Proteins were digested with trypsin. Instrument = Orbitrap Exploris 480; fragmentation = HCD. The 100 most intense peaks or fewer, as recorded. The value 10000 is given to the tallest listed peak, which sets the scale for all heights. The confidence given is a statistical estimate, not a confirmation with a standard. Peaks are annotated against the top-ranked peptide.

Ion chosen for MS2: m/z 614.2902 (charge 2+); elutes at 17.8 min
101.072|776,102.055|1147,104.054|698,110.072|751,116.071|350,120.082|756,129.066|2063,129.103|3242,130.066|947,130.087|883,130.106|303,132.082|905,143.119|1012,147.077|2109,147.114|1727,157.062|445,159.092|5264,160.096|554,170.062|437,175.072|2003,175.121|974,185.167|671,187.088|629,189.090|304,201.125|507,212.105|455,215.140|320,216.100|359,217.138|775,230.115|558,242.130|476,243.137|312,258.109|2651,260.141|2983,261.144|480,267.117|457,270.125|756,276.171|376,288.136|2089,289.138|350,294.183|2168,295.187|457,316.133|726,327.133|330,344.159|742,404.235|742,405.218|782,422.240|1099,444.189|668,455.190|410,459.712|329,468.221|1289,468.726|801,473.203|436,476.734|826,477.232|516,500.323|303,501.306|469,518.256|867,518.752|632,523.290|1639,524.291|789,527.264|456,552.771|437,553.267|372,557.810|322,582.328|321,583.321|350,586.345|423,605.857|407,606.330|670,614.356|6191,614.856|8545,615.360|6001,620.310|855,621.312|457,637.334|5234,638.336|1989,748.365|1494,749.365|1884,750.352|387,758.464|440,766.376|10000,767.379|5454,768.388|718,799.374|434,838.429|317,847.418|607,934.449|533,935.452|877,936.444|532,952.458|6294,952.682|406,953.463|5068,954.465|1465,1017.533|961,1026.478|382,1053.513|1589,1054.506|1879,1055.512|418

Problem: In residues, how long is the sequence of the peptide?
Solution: It contains 10 residues.

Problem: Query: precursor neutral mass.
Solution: 1226.566 Da [(m/z − 1.00728) × 2].

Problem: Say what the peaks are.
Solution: immonium Q at 101.072; immonium E at 102.055; immonium F at 120.082; y1-H2O at 129.103; y1-NH3 at 130.087; y1-H2O 13C at 130.106; a2 at 147.077; y1 at 147.114; b2-H2O at 157.062; immonium W at 159.092; immonium W 13C at 160.096; b2 at 175.072; int TQ-H2O at 212.105; int NT at 216.100; int TQ at 230.115; b3-H2O at 258.109; int TW-CO at 260.141; int TW-CO 13C at 261.144; int TW-H2O at 270.125; y2-H2O at 276.171; int TW at 288.136; int TW 13C at 289.138; y2 at 294.183; y2 13C at 295.187; int WE at 316.133; int NTQ at 344.159; y3-NH3 at 405.218; y3 at 422.240; b4-H2O at 444.189; y7-NH3(2+) at 468.221; y7-NH3(2+) 13C at 468.726; int ENTQ at 473.203; y7(2+) at 476.734; y7(2+) 13C at 477.232; y8-H2O(2+) at 518.256; y4 at 523.290; y4 13C at 524.291; y5-NH3 at 620.310; y5-NH3 13C at 621.312; y5 at 637.334; y5 13C at 638.336; y6-H2O at 748.365; y6 at 766.376; y6 13C at 767.379; y6 13C2 at 768.388; y7-H2O at 934.449; y7 at 952.458; y7 13C at 953.463; y7 13C2 at 954.465; y8 at 1053.513

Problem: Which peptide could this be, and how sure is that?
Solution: SSTWENTQFK (99%)

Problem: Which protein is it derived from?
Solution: Carbohydrate ABC transporter substrate-binding protein, CUT1 (DEACI_0061, A0A8S0Y4K7), residues 365 to 374.